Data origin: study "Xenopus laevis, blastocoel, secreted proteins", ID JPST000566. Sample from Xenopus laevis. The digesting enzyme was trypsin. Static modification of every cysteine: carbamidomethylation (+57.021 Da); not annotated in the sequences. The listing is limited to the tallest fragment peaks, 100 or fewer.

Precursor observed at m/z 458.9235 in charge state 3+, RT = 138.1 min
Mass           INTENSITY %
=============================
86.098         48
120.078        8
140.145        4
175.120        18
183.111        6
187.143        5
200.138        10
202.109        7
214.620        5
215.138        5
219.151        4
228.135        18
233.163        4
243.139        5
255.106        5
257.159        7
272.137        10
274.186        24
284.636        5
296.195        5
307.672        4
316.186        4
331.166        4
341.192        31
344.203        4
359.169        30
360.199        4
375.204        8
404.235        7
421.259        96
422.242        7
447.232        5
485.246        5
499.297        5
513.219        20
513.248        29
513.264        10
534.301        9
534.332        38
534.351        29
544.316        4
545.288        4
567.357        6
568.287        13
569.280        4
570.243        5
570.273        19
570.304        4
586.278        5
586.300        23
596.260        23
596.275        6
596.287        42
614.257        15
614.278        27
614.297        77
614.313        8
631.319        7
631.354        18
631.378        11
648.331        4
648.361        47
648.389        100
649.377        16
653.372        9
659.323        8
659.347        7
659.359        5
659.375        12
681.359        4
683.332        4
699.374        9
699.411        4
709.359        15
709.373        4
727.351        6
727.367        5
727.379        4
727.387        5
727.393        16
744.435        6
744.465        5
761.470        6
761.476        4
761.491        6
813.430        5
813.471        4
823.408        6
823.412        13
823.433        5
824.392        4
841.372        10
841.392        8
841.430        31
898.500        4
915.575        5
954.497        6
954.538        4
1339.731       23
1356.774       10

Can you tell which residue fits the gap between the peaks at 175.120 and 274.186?
gap=99.066; residue=valine (V); residue mass=99.068

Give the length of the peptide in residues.
It has 12 residues.

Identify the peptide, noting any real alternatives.
RDSPGTLNIFVR
Probability correct: 99%

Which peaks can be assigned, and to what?
86.10 L/I immonium, 120.08 F immonium, 175.12 y1, 187.14 internal TL-28, 200.14 internal LN-28, 215.14 internal TL, 228.14 internal LN, 255.11 b2-17, 257.16 y2-17, 272.14 b2, 274.19 y2, 316.19 y5-17(2+), 359.17 b3, 375.20 internal NIF, 404.24 y3-17, 421.26 y3, 485.25 a5, 513.25 b5, 534.35 y4, 586.30 a6, 596.28 b6-18, 614.30 b6, 631.35 y5-17, 648.39 y5, 699.37 a7, 709.36 b7-18, 727.38 b7, 744.44 y6-17, 761.47 y6, 813.43 a8, 823.41 b8-18, 824.39 b8-17, 841.43 b8, 954.50 b9

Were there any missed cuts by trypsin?
The number of missed sites is 1: after R1.

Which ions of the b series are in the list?
b2, b3, b5, b6, b7, b8 and b9.

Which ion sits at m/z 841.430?
The ion b8 accounts for m/z 841.430: the first 8 residues (RDSPGTLN), charge 1+.

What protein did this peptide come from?
Receptor-type tyrosine-protein phosphatase kappa (ptprk.L, A0A8J1KNF7), residues 111 to 122; it is shared, with other genes numbering 1.